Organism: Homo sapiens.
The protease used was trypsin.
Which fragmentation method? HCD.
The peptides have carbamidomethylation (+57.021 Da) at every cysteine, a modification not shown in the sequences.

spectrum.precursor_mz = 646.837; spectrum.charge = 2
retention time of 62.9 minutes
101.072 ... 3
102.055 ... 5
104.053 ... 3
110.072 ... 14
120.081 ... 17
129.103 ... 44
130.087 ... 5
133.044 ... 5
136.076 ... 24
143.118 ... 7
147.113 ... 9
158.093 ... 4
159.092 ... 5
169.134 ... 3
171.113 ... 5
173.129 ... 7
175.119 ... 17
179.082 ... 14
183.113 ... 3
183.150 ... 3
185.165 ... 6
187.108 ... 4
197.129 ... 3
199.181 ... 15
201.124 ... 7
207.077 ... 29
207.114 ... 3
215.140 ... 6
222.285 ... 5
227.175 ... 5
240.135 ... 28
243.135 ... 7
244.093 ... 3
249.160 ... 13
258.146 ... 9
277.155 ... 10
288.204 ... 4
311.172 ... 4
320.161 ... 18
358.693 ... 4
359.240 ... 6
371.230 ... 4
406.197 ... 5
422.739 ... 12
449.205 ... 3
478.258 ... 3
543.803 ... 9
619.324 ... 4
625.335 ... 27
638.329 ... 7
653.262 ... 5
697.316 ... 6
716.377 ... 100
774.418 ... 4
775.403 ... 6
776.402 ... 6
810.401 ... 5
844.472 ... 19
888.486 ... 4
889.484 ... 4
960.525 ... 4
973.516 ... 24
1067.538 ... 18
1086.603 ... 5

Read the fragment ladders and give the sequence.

Neutral precursor mass: 1291.659 Da, from m/z 646.837 at charge 2+.

y series, read from the C-terminus, starting from water plus a proton (19.018):
y1 175.119: +156.101 = R
y3 359.240: +184.121 = possibly A + L/I (order not shown)
y5 619.324: +260.084 = possibly E + M (order not shown)
y6 716.377: +97.053 = P
y7 844.472: +128.095 = K
y8 973.516: +129.044 = E
y9 1086.603: +113.087 = L/I
From the last y ion to the intact peptide (MH+): 206.06 = Y with the terminal +43.01

Starting from a proton (1.007), the b series reads from the N-terminus:
b1 207.077: +206.070 = Y with the terminal +43.01
b2 320.161: +113.084 = L/I
b3 449.205: +129.044 = E

Putting the steps together: (+43.01)-YLEKP[260.084 Da][184.121 Da]R. This is not a full sequence. Each L may be isoleucine.

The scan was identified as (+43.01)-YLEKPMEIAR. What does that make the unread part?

The gap of 260.084 is ME, calculated 260.083.
The gap of 184.121 is IA, calculated 184.121.
Peptide mass: 1291.659 Da (calculated).

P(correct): 0.99
Identified fragments: 102.055 is Imm-E | 104.053 is Imm-M | 136.076 is Imm-Y | 158.093 is y1-NH3 | 175.119 is y1 | 179.082 is a1 | 207.077 is b1 | 215.140 is int LE-CO | 240.135 is int EK-H2O | 243.135 is int LE | 258.146 is int EK | 320.161 is b2 | 358.693 is y6++ | 359.240 is y3 | 371.230 is int LEK | 422.739 is y7++ | 449.205 is b3 | 478.258 is y8-H2O++ | 543.803 is y9++ | 619.324 is y5 | 638.329 is p-NH3++ | 716.377 is y6 | 844.472 is y7 | 973.516 is y8 | 1086.603 is y9